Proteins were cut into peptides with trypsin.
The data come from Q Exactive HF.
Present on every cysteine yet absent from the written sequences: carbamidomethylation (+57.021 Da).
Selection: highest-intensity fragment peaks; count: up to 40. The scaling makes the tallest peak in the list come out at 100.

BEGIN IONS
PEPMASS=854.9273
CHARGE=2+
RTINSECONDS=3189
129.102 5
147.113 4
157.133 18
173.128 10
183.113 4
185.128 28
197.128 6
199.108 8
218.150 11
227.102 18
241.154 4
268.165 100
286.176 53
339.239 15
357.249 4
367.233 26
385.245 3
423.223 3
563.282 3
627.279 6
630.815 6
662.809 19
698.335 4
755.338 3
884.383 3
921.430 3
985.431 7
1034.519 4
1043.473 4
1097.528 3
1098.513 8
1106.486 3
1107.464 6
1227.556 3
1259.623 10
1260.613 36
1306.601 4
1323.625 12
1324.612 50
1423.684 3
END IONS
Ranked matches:
1. ALTVPELTQ[+0.9840]QM[+15.9949]FDAK | 95%
2. ALTVPELTQQ[+0.9840]M[+15.9949]FDAK | 5%
Too few site-determining ions to place the modification firmly.
Modifications: deamidation on Q9 and oxidation on M11 | Molecular formula: C75H121N17O26S | Share of listed intensity explained: 85% | Residues the ladder does not order: A1-L2, M11-D13
Peaks accounted for (best match): 147.113 = y1+; 218.150 = y2+; 627.279 = y5+; 755.338 = y6+; 884.383 = y7+; 985.431 = y8+; 1098.513 = y9+; 1227.556 = y10+; 1324.612 = y11+; 662.809 = y11++; 1423.684 = y12+; 185.128 = b2+; 286.176 = b3+; 385.245 = b4+; 129.102 = y1-H2O+; 563.282 = y5-CH4SO+; 921.430 = y8-CH4SO+; 1034.519 = y9-CH4SO+; 1260.613 = y11-CH4SO+; 1306.601 = y11-H2O+; 268.165 = b3-H2O+; 367.233 = b4-H2O+; 157.133 = a2+; 357.249 = a4+; 197.128 = internal VP; 199.108 = internal PE-CO; 227.102 = internal PE; 698.335 = internal PELTQ[+0.9840]Q